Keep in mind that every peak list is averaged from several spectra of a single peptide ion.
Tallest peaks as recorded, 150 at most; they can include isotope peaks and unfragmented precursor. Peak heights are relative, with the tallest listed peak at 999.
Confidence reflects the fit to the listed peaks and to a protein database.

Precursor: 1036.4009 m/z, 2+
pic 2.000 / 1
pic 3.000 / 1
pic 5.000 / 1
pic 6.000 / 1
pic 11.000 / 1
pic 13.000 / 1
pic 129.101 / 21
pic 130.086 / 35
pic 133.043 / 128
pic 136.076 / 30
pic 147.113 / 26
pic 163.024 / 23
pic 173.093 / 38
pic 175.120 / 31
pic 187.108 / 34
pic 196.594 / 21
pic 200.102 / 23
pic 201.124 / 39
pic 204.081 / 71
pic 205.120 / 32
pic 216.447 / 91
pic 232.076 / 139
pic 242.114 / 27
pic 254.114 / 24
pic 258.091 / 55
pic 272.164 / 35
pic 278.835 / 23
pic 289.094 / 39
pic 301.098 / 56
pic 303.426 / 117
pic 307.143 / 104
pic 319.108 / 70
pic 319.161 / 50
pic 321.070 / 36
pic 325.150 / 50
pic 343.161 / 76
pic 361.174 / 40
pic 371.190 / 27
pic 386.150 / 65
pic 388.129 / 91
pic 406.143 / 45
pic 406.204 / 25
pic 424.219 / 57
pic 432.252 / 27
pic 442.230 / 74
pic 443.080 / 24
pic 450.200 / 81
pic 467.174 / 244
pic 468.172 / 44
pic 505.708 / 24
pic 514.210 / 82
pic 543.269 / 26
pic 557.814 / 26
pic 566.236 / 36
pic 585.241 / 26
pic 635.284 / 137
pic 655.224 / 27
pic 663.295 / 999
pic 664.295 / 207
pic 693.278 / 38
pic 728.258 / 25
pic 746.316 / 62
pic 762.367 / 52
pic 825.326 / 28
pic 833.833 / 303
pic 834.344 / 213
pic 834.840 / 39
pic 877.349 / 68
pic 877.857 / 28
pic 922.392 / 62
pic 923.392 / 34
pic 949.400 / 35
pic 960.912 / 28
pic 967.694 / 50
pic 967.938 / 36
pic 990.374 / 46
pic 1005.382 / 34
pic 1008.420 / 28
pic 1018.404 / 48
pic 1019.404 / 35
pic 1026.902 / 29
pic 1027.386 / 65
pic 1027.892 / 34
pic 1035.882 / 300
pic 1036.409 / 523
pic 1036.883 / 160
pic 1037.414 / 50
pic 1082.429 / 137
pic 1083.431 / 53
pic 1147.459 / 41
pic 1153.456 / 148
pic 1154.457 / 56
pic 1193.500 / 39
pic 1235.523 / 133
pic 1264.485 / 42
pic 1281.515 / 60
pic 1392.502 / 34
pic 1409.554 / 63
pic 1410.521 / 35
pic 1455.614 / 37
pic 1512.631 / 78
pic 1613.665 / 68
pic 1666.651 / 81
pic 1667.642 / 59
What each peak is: y1+ +K (147.113), y2+ +C[+57.0215] (307.143), y3+ +C[+57.0215] (467.174), y4+ +V (566.236), y5+ +P (663.295), y6+ +V (762.367), y7+ +C[+57.0215] (922.392), y8+ +C[+57.0215] (1082.429), y9+ +A (1153.456), y10+ +Q (1281.515), y13+ +PC[+57.0215]Q (1666.651), y13++ (833.833), y14++ +S (877.349), b2+ +C[+57.0215]A (232.076), b3+ +S (319.108), b4+ +S (406.143), b9+ (990.374), y1-H2O+ (129.101), y1-NH3+ (130.086), y10-NH3+ (1264.485), y13-NH3++ (825.326), b3-H2O+ (301.098), b4-H2O+ (388.129), b12-NH3+ (1392.502), a1+ (133.043), a2+ (204.081), parent-H2O++ (1027.386), parent++ (1036.409), int(QA) (200.102), int(PC[+57.0215]) (258.091), int(C[+57.0215]Q) (289.094), int(C[+57.0215]C[+57.0215]) (321.070), int(ASSP) (343.161), int(PC[+57.0215]Q) (386.150), int(PC[+57.0215]QQ) (514.210), int(PC[+57.0215]QQA) (585.241), y3+ M+1 (468.172), y5+ M+1 (664.295), y13++ M+1 (834.344), y13++ M+2 (834.840), y14++ M+1 (877.857), y7+ M+1 (923.392), parent-H2O++ M+1 (1027.892), y8+ M+1 (1083.431), y9+ M+1 (1154.457), y13+ M+1 (1667.642)
Sequence: C[+57.0215]ASSPC[+57.0215]QQAC[+57.0215]C[+57.0215]VPVC[+57.0215]C[+57.0215]K
Certainty: 99%
Modified residues: carbamidomethylation on C1, carbamidomethylation on C6, carbamidomethylation on C10, carbamidomethylation on C11, carbamidomethylation on C15 and carbamidomethylation on C16 | Intensity explained: 64% | Backbone bonds with an ion: 13 of 16 | Stretches of unproven order: C1-A2, P5-Q7

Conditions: This one is from Escherichia coli. How were the ions fragmented? By HCD.